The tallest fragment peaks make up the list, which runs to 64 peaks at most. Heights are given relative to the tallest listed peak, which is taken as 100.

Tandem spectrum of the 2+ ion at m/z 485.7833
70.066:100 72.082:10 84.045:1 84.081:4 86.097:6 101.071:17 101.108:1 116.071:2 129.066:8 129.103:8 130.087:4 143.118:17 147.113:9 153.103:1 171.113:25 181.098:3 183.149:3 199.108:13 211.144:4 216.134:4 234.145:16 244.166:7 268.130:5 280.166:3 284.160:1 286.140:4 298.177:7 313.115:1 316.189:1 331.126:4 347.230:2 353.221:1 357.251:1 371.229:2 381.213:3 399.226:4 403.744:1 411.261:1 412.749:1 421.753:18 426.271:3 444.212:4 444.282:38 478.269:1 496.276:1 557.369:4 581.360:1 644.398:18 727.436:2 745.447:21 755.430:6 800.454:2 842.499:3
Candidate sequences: {"GAPTSLPLSK": "99%"}
Calculated mass: 969.5495 Da; Error: +2.6 ppm; Intensity explained: 84%; Backbone bonds with an ion: 8 of 9; Source protein: Brain enriched myelin associated protein 1 (BCAS1, A0ABI7WJM4); Location: 399-408; Taxon: Felis catus; Neutral mass: 969.552 Da; Stretches of unproven order: G1-A2
What each peak is:
imm. P: 70.07
y_4: 444.28
internal PT-CO: 171.11
y_7: 745.45
y_8++: 421.75
y_6: 644.40
a_2: 101.07
y_2: 234.15
internal PT: 199.11
y_1: 147.11
b_2: 129.07
y_1-H2O: 129.10
internal SLP: 298.18
imm. L/I: 86.10
internal PTS-H2O: 268.13
internal LP: 211.14
imm. K-NH3: 84.08
y_1-NH3: 130.09
internal PTS: 286.14
y_5: 557.37
y_2-H2O: 216.13
internal PTSL: 399.23
internal PT-H2O: 181.10
y_4-H2O: 426.27
internal LP-CO: 183.15
internal SLP-H2O: 280.17
y_8: 842.50
y_3: 347.23
y_7-H2O: 727.44
y_8-H2O++: 412.75
internal SLPL: 411.26
internal PTSLP: 496.28
imm. K: 101.11

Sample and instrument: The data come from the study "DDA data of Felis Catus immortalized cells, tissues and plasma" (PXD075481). The analysed material came from Felis catus. Tissue homogenized in 8 M urea, reduced (TCEP), alkylated (iodoacetamide), trypsin digested, C18 cleaned; nanoLC DDA on Q Exactive HF, mostly 4 h gradients, three replicate runs per tissue. Conditions of this sample: material: brain tissue; health: healthy. Proteins were subjected to digestion with trypsin. Instrument and fragmentation method: Q Exactive HF, HCD.